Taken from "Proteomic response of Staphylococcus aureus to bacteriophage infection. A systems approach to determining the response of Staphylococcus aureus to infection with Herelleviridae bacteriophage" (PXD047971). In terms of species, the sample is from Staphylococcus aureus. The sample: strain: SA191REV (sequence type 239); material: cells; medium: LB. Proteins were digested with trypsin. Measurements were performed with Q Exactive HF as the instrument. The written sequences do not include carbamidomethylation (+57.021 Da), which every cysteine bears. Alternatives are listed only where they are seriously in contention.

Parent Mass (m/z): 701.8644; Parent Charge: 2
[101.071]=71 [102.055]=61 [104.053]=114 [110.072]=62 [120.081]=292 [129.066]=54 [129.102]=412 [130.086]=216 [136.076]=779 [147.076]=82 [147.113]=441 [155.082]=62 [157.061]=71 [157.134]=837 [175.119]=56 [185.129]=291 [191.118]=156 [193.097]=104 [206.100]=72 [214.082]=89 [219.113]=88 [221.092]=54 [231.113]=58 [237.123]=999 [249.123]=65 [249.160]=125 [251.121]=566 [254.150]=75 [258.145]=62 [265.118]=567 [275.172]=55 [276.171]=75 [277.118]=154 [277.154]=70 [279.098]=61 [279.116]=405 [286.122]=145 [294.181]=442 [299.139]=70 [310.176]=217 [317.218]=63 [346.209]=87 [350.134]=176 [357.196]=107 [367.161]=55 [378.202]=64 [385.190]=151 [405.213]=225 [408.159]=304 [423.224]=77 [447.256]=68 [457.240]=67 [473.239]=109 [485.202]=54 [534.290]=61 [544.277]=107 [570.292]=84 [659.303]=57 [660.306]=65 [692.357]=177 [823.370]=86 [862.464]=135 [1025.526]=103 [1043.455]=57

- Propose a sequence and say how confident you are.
  TYIYGIGTSTAQK
Confidence in the match: very strong, 99%
Runners-up: none close

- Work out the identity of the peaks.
    101.071 Q immonium
  129.102 y1-H2O
  130.086 y1-NH3
  136.076 Y immonium
  147.113 y1
  237.123 a2
  258.145 y2-NH3
  265.118 b2
  275.172 y2
  346.209 y3
  378.202 b3
  423.224 y9-NH3^2
  447.256 y4
  534.290 y5
  692.357 y7
  862.464 y9
  1025.526 y10